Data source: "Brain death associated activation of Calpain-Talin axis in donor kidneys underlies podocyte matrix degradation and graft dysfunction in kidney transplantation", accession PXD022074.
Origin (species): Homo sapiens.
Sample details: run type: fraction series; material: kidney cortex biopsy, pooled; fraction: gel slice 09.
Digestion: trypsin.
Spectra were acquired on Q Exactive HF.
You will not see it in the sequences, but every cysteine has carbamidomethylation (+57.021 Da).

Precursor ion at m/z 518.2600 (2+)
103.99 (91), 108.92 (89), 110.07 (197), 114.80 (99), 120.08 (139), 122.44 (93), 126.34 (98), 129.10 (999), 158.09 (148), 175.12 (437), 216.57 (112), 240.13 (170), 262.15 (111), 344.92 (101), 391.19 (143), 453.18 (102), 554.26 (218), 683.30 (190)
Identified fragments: y1 = 175.12, y2 = 262.15, y3 = 391.19, y4 = 554.26, y5 = 683.30, b2 = 240.13, y1-NH3 = 158.09
Ranking:
  (pyro)-QKIEYESR (prob. 99%)
Mods: cyclisation to pyroglutamate on the N-terminus
Elemental formula: C45H70N12O16
Theoretical neutral mass: 1034.5033 Da
Precursor error: +2.1 ppm
Backbone bonds with an ion: 6 of 7
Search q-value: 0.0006
Source protein: Rho GTPase-activating protein 24 (ARHGAP24, Q8N264)